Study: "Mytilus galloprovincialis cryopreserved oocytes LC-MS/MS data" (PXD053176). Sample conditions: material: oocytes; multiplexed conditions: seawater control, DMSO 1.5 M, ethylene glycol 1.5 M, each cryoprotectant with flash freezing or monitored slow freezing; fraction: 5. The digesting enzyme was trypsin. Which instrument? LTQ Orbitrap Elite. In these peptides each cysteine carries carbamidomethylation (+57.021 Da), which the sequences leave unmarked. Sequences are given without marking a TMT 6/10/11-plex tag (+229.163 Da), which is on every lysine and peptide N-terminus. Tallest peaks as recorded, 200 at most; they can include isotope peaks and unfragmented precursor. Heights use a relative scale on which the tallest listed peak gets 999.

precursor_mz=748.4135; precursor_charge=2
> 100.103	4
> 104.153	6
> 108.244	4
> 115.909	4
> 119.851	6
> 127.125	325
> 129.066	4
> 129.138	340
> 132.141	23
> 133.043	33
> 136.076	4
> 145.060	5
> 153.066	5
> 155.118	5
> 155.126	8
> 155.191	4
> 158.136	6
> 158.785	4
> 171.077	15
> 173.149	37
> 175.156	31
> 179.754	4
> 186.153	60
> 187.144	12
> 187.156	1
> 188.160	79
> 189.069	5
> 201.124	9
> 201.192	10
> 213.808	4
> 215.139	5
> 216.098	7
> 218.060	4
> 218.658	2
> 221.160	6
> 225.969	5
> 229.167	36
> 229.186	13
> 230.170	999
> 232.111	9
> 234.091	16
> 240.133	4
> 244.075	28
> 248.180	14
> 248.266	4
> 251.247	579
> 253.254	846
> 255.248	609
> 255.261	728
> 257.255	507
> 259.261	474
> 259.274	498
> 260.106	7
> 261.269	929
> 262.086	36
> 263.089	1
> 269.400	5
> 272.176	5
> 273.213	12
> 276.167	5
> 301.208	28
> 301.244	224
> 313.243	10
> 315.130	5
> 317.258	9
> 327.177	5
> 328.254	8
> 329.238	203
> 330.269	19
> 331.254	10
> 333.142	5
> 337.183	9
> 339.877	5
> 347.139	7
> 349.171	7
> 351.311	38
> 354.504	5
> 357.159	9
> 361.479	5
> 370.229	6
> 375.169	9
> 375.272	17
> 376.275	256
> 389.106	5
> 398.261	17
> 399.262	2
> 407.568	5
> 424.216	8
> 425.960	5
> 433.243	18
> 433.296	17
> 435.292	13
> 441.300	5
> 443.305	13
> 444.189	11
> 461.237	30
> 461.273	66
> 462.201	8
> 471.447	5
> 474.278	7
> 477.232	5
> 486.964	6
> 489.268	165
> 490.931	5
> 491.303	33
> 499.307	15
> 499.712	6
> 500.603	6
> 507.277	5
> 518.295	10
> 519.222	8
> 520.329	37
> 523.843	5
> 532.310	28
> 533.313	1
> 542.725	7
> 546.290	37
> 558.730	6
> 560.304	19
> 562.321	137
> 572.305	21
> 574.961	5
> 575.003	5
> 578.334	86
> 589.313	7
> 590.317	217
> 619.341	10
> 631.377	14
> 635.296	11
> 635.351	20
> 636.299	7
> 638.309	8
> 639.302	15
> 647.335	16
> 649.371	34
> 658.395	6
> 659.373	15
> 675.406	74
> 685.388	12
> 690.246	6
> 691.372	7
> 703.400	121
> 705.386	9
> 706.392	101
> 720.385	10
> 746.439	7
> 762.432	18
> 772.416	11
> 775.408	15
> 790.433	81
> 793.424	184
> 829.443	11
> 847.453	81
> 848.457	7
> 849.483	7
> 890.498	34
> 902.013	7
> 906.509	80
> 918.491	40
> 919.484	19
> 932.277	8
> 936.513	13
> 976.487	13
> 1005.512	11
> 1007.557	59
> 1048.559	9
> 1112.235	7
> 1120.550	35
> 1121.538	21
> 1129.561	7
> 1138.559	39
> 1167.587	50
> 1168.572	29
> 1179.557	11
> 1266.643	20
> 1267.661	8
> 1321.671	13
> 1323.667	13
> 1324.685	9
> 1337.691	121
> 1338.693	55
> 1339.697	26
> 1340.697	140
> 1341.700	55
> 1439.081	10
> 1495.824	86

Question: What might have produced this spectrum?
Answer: VCTISGASDK (prob. 99%)

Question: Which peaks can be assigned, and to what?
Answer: 127.13 [tag reporter], 129.14 [tag reporter], 133.04 [immonium C(cam)], 216.10 [SGA internal], 230.17 [intact tag], 301.24 [a1], 329.24 [b1], 357.16 [CTI-H2O internal], 375.17 [CTI internal], 376.28 [y1], 461.27 [a2], 462.20 [CTIS internal], 474.28 [y2-NH3], 489.27 [b2], 491.30 [y2], 562.32 [a3], 572.31 [b3-H2O], 578.33 [y3], 590.32 [b3], 649.37 [y4], 675.41 [a4], 685.39 [b4-H2O], 703.40 [b4], 706.39 [y5], 762.43 [a5], 772.42 [b5-H2O], 775.41 [y6-H2O], 790.43 [b5], 793.42 [y6], 829.44 [b6-H2O], 847.45 [b6], 848.46 [b6+i], 890.50 [a7], 906.51 [y7], 918.49 [b7], 1007.56 [y8], 1120.55 [b9], 1167.59 [y9], 1495.82 [p]

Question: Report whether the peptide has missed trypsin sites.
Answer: There are none.